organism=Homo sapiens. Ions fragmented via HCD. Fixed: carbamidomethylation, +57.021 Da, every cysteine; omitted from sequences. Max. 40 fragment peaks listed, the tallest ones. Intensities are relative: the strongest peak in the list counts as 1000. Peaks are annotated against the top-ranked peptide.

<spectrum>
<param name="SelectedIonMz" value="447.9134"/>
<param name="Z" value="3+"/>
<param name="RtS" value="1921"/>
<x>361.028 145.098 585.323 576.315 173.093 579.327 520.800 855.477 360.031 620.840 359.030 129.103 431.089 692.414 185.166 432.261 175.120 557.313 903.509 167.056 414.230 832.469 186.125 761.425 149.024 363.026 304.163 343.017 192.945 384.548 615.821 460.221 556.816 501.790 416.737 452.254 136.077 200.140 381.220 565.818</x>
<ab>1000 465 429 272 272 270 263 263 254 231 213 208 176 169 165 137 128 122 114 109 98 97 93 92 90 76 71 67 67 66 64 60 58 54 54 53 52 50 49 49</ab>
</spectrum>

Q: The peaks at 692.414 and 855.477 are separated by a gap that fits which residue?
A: gap=163.063; residue=tyrosine (Y); residue mass=163.063

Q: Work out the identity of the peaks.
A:
175.120 y1 +R
304.163 y2 +E
432.261 y3 +K
579.327 y4 +F
692.414 y5 +I
855.477 y6 +Y
520.800 y8^2 +GK
585.323 y9^2 +E
620.840 y10^2 +A
414.230 y10^3
173.093 b2 +TA
576.315 y9-H2O^2
145.098 a2
186.125 int GK
136.077 imm. Y

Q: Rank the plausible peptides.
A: TAEGKYIFKER
Match confidence: 99%
Close rivals: none close